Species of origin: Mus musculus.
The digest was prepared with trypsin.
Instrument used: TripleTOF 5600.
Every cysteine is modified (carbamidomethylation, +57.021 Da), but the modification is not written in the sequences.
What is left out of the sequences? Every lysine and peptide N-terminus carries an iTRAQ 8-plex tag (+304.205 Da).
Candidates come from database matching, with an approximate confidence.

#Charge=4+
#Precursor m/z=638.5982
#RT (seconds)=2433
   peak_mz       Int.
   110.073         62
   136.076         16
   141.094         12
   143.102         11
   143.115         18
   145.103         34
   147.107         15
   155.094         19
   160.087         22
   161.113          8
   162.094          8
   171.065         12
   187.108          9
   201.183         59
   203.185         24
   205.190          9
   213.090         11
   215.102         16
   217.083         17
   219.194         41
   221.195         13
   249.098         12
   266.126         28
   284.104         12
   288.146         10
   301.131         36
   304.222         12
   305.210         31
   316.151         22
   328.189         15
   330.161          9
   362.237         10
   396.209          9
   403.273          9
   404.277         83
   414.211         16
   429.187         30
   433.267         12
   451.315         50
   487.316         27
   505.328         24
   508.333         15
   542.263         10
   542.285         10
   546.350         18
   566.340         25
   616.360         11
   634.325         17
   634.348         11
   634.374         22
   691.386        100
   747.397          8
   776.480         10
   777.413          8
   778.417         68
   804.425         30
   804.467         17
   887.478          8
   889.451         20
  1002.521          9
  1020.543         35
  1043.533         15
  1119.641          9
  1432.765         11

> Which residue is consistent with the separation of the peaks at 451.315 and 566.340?
gap=115.025; residue=aspartate (D); residue mass=115.027

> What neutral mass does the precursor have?
Neutral mass: 2550.364 Da; formula: (m/z − 1.00728) × 4.

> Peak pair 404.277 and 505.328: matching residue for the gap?
A difference of 101.051 is observed; it matches threonine (T), residue mass 101.048.

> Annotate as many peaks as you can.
{"Imm-Y": 136.076, "int. DV-CO": 187.108, "int. DV": 215.102, "tag ion": 305.210, "int. LTD": 330.161, "b1": 404.277, "int. LYH": 414.211, "int. YHQ": 429.187, "y1": 451.315, "b2-H2O": 487.316, "b2": 505.328, "int. LYHQ": 542.263, "y2": 566.340, "b3-H2O": 616.360, "b4": 691.386, "a5": 776.480, "y4": 778.417, "b5": 804.467, "b13++": 887.478, "y5-NH3": 889.451, "b7": 1020.543, "y6": 1043.533, "y9": 1432.765}

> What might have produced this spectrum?
VTEGLTDVILYHQPDDK (near certain, 99%)

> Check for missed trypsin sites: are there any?
No missed cleavages.